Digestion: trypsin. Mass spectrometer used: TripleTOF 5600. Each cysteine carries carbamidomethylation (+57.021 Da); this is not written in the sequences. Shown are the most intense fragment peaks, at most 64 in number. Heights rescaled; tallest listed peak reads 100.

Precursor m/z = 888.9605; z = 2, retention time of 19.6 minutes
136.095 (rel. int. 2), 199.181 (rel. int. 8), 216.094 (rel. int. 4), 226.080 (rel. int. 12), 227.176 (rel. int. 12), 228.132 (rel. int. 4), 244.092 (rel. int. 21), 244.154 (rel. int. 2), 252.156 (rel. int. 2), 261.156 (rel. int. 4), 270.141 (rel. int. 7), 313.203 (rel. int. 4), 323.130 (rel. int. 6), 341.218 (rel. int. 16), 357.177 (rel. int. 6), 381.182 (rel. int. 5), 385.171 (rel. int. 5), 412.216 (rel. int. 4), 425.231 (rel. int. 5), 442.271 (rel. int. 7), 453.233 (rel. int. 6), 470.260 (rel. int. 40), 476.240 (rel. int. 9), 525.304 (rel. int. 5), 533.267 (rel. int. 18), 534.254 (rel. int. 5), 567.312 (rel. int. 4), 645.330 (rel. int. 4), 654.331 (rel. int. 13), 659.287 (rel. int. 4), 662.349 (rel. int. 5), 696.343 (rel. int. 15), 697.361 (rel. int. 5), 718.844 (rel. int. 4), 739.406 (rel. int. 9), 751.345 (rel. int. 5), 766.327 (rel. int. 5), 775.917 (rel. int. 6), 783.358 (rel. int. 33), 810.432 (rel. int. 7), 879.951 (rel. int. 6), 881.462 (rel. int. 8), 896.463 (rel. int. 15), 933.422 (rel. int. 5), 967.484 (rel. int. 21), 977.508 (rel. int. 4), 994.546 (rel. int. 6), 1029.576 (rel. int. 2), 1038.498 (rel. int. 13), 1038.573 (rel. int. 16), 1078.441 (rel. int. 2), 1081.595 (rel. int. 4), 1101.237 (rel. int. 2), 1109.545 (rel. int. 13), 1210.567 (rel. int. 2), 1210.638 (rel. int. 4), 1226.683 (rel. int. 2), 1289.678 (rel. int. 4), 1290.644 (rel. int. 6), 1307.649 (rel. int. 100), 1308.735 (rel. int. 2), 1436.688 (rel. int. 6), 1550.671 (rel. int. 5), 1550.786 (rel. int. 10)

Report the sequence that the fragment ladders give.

The uncharged mass of the precursor at m/z 888.9605 (2+) is 1775.906 Da.

With water plus a proton (19.018) as the starting point, the y ladder from the C-terminus reads:
y2 261.156: +242.138 = a gap consistent with E + L/I, or K + N
y4 476.240: +215.084 = a gap consistent with N + T, or Q + S
y5 533.267: +57.027 = G
y6 696.343: +163.076 = Y
y7 783.358: +87.015 = S
y9 967.484: +184.126 = a gap consistent with A + L/I
y11 1109.545: +142.061 = a gap consistent with A + A
y13 1307.649: +198.104 = a gap consistent with P + T
y14 1436.688: +129.039 = E
From the last y ion to the intact peptide (MH+): 340.23 = a gap, left open

b ladder, starting at 1.007 for a proton, read from the N-terminus:
b2 227.176: +226.169 = a gap consistent with L/I + L/I
b3 341.218: +114.042 = N
b4 470.260: +129.042 = E
b5 567.312: +97.052 = P
b7 739.406: +172.094 = a gap consistent with A + T
b8 810.432: +71.026 = A
b9 881.462: +71.030 = A
b10 994.546: +113.084 = L/I
b11 1081.595: +87.049 = S

From b 567.312, y 1109.545 and the neutral mass: 101.06 = T
From b 739.406, y 1109.545 and the neutral mass: 71.03 = A

That gives [226.169]NEPTAAALSYG[215.084][242.138]; these steps do not settle the rest. I and L are not distinguished.

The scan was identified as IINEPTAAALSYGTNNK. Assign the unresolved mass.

II accounts for the 226.169 gap (calc. 226.168).
TN accounts for the 215.084 gap (calc. 215.091).
NK accounts for the 242.138 gap (calc. 242.138).
Calculated mass 1775.905 Da; observed 1775.906 Da.

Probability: 0.99
Annotated peaks: {"261.16": "y2", "476.24": "y4", "533.27": "y5", "696.34": "y6", "783.36": "y7", "896.46": "y8", "967.48": "y9", "1109.55": "y11", "1307.65": "y13", "654.33": "y13^2", "1436.69": "y14", "718.84": "y14^2", "227.18": "b2", "341.22": "b3", "470.26": "b4", "567.31": "b5", "739.41": "b7", "810.43": "b8", "881.46": "b9", "994.55": "b10", "1081.60": "b11", "766.33": "y7-NH3", "1290.64": "y13-NH3", "645.33": "y13-H2O^2", "453.23": "b4-NH3", "199.18": "a2", "879.95": "prec-H2O^2", "226.08": "internal NE-H2O", "228.13": "internal IN", "244.09": "internal NE", "357.18": "internal INE", "412.22": "internal PTAAA", "525.30": "internal PTAAAL"}